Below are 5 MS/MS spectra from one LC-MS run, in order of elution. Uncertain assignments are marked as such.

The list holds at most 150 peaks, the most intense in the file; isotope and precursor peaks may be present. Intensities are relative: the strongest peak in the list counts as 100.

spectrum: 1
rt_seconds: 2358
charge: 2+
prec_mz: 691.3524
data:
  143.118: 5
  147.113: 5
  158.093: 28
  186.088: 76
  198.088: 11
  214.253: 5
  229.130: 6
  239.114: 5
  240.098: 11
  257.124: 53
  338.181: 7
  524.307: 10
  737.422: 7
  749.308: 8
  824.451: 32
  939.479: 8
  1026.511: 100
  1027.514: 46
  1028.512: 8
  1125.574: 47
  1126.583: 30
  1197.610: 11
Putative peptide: NAAVSDSGK[+27.9949]YTIK, probable, 90%
Annotation:
1026.511 y9
186.088 b2
257.124 b3
1125.574 y10
1027.514 y9+i
824.451 y7
1126.583 y10+i
158.093 a2
240.098 b3-NH3
524.307 y4
1028.512 y9+2i
939.479 y8
338.181 b4-H2O
737.422 y6
229.130 a3
147.113 y1
239.114 b3-H2O

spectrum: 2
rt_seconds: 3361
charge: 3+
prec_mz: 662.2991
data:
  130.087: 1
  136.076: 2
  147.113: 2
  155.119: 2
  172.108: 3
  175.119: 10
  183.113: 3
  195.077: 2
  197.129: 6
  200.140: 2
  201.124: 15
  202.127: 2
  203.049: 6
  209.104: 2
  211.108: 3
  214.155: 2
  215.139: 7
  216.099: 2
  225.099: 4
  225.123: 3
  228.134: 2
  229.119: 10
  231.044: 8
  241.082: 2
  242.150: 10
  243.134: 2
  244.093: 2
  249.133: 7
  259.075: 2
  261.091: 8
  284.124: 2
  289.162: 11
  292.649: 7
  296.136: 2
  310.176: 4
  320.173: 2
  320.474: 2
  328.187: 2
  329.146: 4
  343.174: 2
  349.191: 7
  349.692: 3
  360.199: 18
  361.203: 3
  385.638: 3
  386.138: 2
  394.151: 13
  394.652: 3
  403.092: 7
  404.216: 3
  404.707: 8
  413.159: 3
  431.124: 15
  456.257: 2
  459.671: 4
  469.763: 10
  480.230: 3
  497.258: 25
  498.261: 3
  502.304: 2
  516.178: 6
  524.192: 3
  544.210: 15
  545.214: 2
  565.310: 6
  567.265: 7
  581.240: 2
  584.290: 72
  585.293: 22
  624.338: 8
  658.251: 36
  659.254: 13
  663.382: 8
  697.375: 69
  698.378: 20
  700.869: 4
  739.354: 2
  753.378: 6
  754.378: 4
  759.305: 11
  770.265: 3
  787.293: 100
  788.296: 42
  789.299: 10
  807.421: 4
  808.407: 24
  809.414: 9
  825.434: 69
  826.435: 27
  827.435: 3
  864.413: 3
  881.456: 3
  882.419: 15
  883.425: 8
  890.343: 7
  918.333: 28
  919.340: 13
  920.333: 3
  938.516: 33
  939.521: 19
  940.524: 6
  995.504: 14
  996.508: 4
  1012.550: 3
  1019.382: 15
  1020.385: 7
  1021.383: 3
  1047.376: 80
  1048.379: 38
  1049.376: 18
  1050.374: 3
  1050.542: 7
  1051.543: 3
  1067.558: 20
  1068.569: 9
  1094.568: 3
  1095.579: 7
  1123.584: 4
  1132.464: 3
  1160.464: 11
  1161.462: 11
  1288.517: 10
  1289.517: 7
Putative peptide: M[+15.9949]EGD[-18.0106]LNEMEIQLSHANR, uncertain, 50%; or M[+15.9949]E[-18.0106]GDLNEMEIQLSHANR, uncertain, 40%
Annotation for the leading candidate:
787.293 b7
1047.376 b9
584.290 y5
697.375 y6
825.434 y7
788.296 b7+i
1048.379 b9+i
658.251 b6
938.516 y8
918.333 b8
826.435 y7+i
497.258 y4
808.407 y7-NH3
585.293 y5+i
1067.558 y9
698.378 y6+i
939.521 y8+i
360.199 y3
1049.376 b9+2i
431.124 b4
201.124 int. LS
1019.382 a9
544.210 b5
919.340 b8+i
659.254 b6+i
1160.464 b10
289.162 y2
1161.462 b10+i
469.763 y8²⁺
789.299 b7+2i
1288.517 b11
175.119 y1
242.150 int. IQ
1068.569 y9+i
809.414 y7-NH3+i
261.091 int. EM
404.707 y7-NH3²⁺
292.649 y5²⁺
249.133 y4²⁺
349.191 y6²⁺
890.343 a8
215.139 int. EI-CO
1050.542 y9-NH3
1289.517 b11+i
567.265 y5-NH3
1020.385 a9+i
940.524 y8+2i
807.421 y7-H2O
225.099 int. SH
498.261 y4+i
1051.543 y9-NH3+i
1050.374 b9+3i
183.113 int. D[-18.0106]L-CO
1132.464 a10
1021.383 a9+2i
225.123 int. EI-H2O
349.692 y6²⁺+i
404.216 y7-H2O²⁺
361.203 y3+i
211.108 int. D[-18.0106]L
827.435 y7+2i
480.230 y4-NH3
770.265 b7-NH3
243.134 int. EI
244.093 int. NE
545.214 b5+i
296.136 int. SHA
202.127 int. LS+i
214.155 int. IQ-CO
343.174 y3-NH3
200.140 int. LN-CO
216.099 int. NE-CO
259.075 b2-H2O
209.104 int. HA
228.134 int. LN

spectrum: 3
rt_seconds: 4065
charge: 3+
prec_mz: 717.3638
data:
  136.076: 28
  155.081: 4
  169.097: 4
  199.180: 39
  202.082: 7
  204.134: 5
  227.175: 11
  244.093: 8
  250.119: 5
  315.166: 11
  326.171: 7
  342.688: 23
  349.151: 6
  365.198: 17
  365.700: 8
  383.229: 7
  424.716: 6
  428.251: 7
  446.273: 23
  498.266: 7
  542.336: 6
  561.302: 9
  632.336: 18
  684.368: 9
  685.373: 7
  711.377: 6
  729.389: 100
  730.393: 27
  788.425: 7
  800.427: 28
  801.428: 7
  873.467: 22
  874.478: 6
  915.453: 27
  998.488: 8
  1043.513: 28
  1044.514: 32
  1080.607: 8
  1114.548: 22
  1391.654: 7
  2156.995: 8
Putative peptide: LLSNLFANYAGADAPADK[+114.0317]GK, probable, 90%
Annotation:
729.389 y6
199.180 a2
1044.514 y10+i
136.076 imm Y
800.427 y7
1043.513 y10
730.393 y6+i
915.453 y8
446.273 y3
873.467 b8
1114.548 y11
632.336 y5
365.198 y6²⁺
227.175 b2
561.302 y4
365.700 y6²⁺+i
1391.654 y13
202.082 int. SN
801.428 y7+i
428.251 b4
874.478 b8+i
711.377 y6-H2O
204.134 y2
169.097 int. AP

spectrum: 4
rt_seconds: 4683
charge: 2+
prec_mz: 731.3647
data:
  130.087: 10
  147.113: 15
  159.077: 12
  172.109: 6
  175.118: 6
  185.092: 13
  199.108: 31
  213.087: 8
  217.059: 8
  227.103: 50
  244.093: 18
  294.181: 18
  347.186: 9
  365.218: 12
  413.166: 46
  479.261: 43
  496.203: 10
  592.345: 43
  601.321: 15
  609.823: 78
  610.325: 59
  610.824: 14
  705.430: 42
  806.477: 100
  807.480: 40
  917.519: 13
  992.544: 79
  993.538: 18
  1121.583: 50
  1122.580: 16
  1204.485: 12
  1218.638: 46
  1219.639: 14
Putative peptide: GADPEE[+57.0215]TILNAFK, favoured, 70%; or GADPE[+57.0215]ETILNAFK, outside chance, 5%; or another sequence or form, outside chance, 25%
Annotation for the leading candidate:
806.477 y7
992.544 y8
609.823 y10²⁺
610.325 y10²⁺+i
227.103 int. PE
1121.583 y9
413.166 int. PEE[+57.0215]
1218.638 y10
592.345 y5
479.261 y4
705.430 y6
807.480 y7+i
199.108 int. PE-CO
244.093 b3
294.181 y2
1122.580 y9+i
147.113 y1
610.824 y10²⁺+2i
1219.639 y10+i
185.092 int. DP-CO
365.218 y3
130.087 y1-NH3
213.087 int. DP

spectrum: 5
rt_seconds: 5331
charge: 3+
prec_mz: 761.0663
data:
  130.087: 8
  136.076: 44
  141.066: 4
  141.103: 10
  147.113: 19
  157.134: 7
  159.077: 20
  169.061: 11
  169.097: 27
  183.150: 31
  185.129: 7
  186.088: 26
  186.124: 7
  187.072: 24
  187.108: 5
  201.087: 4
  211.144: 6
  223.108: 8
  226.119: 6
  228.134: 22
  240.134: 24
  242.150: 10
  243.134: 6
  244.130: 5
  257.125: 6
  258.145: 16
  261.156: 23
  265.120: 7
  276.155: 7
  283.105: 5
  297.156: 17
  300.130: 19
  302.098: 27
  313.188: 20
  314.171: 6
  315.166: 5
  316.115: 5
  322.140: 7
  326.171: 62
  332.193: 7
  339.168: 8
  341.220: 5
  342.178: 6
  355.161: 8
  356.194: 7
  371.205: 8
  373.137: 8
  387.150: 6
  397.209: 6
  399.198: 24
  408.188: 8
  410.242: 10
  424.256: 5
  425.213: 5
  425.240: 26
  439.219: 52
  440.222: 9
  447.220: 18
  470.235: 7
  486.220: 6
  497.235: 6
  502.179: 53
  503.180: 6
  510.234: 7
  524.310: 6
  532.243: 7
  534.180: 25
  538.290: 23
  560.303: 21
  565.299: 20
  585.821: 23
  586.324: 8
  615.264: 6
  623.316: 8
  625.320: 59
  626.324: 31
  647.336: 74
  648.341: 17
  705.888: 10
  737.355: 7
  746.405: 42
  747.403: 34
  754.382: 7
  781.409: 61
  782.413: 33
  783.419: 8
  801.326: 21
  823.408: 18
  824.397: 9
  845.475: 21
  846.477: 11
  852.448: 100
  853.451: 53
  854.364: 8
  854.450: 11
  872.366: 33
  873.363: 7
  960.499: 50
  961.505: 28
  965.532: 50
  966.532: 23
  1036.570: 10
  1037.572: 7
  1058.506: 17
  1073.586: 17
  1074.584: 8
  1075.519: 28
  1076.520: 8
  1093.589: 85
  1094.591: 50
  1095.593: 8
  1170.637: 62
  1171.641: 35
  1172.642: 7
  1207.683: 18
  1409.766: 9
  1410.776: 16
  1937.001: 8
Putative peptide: GQNVQQVSYAIGALAK[+27.9949]SVYEK, probable, 90%
Annotation:
852.448 y7
1093.589 y10
781.409 y6
625.320 y5
853.451 y7+i
439.219 y3
965.532 y8
1094.591 y10+i
136.076 imm Y
782.413 y6+i
626.324 y5+i
1075.519 b10
186.088 b2
399.198 b4
966.532 y8+i
538.290 y4
313.188 int. AIGA
300.130 b3
147.113 y1
823.408 b8-H2O
297.156 int. QVS-H2O
258.145 y2-H2O
169.061 b2-NH3
854.450 y7+2i
1036.570 y9
242.150 int. AIG
440.222 y3+i
824.397 b8-NH3
1095.593 y10+2i
783.419 y6+2i
130.087 y1-NH3
371.205 a4
1076.520 b10+i
276.155 y2
1037.572 y9+i
356.194 int. VQQ
322.140 int. SYA
754.382 b7
470.235 int. QNVQ
510.234 b5-NH3
737.355 b7-NH3
342.178 int. QNV
341.220 int. LAK[+27.9949]
315.166 int. QVS
283.105 b3-NH3

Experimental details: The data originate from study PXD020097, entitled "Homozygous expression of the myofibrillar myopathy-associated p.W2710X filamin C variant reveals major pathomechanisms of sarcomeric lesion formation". In terms of species, the sample is from Mus musculus. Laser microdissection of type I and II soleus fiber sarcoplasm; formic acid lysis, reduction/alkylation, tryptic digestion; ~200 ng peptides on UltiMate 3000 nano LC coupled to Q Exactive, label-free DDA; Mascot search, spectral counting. Sample details: material: soleus muscle fiber sarcoplasm, laser-microdissected; extract: tryptic digest. The peptides come from proteins digested with trypsin. MS/MS acquired on Q Exactive.